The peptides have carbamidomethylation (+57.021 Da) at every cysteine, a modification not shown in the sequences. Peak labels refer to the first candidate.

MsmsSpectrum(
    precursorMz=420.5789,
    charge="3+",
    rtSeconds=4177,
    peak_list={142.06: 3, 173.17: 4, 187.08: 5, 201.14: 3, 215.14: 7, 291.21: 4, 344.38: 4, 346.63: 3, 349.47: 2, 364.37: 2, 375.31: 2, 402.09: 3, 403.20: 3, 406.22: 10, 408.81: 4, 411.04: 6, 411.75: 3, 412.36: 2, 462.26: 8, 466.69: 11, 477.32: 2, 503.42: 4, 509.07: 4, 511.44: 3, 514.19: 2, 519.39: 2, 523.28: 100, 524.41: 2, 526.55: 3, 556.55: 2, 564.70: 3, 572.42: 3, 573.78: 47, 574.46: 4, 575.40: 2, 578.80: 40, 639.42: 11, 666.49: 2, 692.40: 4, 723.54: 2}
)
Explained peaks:
ion	m/z
y2 +K[Label:13C(6)15N(2)]K[Label:13C(6)15N(2)]	291.21
y3 +D	406.22
y4 +I	519.39
y7²⁺ +YSY	466.69
y8²⁺ +L	523.28
y9²⁺ +T	573.78
b2 +LT	215.14
a2	187.08
Top candidate: LTLYSYIDK[Label:13C(6)15N(2)]K[Label:13C(6)15N(2)], probability 0.99
Elemental formula: C47[13C]12H94N8[15N]4O17; Precursor error: +0.4 ppm; Explained intensity: 56%; Protein: Serine-aspartate repeat-containing protein E (sdrE, O86489); Location: 387-396; Organism: Staphylococcus aureus; Measured neutral mass: 1258.715 Da; Order not fixed by the main ion series: Y4-Y6

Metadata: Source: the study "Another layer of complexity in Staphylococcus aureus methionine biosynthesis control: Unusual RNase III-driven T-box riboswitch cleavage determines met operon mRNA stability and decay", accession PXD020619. organism=Staphylococcus aureus subsp. aureus str. Newman. Digestion enzyme: trypsin. Fragmented using CID. Fragment tolerance: 0.5 m/z.